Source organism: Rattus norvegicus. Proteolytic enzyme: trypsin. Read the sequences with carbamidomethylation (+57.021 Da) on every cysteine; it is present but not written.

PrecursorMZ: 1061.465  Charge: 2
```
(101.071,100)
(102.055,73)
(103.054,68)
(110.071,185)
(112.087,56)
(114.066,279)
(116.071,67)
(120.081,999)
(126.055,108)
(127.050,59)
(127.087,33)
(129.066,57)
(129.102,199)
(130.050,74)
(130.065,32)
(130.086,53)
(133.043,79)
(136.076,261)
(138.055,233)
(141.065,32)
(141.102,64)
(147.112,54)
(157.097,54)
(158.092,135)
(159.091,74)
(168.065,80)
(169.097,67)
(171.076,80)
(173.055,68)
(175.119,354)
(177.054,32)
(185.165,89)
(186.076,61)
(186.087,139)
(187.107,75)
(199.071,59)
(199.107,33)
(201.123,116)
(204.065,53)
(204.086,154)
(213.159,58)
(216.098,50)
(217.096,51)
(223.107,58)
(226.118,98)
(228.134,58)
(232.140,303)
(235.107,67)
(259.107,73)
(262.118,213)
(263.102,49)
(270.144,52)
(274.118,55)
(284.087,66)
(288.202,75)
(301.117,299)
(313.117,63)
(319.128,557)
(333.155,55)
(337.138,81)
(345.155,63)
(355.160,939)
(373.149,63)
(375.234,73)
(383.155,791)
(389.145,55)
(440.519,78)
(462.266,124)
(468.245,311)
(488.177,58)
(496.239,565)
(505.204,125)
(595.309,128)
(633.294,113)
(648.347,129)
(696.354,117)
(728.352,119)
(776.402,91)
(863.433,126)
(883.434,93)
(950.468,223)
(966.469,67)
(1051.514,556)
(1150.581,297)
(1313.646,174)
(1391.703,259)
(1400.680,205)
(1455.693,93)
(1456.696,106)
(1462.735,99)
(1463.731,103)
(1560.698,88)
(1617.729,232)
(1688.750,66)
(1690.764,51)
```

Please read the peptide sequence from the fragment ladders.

Precursor record: m/z 1061.465 | charge 2+ | neutral mass 2120.915 Da.

y ions in order from the C-terminus, measured from water plus a proton (19.018):
y1 175.119: +156.101 = R
y2 288.202: +113.083 = L/I
y3 375.234: +87.032 = S
y4 462.266: +87.032 = S
y5 648.347: +186.081 = W
y6 776.402: +128.055 = Q
y7 863.433: +87.031 = S
y8 950.468: +87.035 = S
y9 1051.514: +101.046 = T
y10 1150.581: +99.067 = V
y11 1313.646: +163.065 = Y
y12 1400.680: +87.034 = S
y13 1560.698: +160.018 = C(+57.02)
y14 1617.729: +57.031 = G
Difference between MH+ and the last y ion: 504.19 = an unassigned stretch

b ladder as read from the N-terminus, with a proton (1.007) as the base:
b2 173.055: +172.048 = a gap, perhaps D + G
b? 505.204: +332.149 = an unassigned stretch

These singly charged ions give only part of the sequence: <172.048><332.149>GCSYVTSSQWSSLR. Leu and Ile weigh the same, so both are written L.

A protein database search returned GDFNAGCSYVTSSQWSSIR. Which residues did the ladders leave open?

GD weighs 172.048, for the gap of 172.048.
FNA weighs 332.148, for the gap of 332.149.
The peptide's calculated mass is 2120.922 Da.

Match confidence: 99%
Peaks accounted for:
- Imm-F, 120.081
- y9, 1051.514
- y1, 175.119
- y10, 1150.581
- Imm-Y, 136.076
- y14, 1617.729
- y8, 950.468
- y12, 1400.680
- y11, 1313.646
- y1-NH3, 158.092
- y5, 648.347
- y7, 863.433
- b5, 505.204
- y4, 462.266
- Imm-Q, 101.071
- y6, 776.402
- y13, 1560.698
- Imm-C(cam), 133.043
- y2, 288.202
- Imm-W, 159.091
- y3, 375.234
- b2, 173.055
- b5-NH3, 488.177
- Imm-R-NH3, 112.087
- int(FNA), 333.155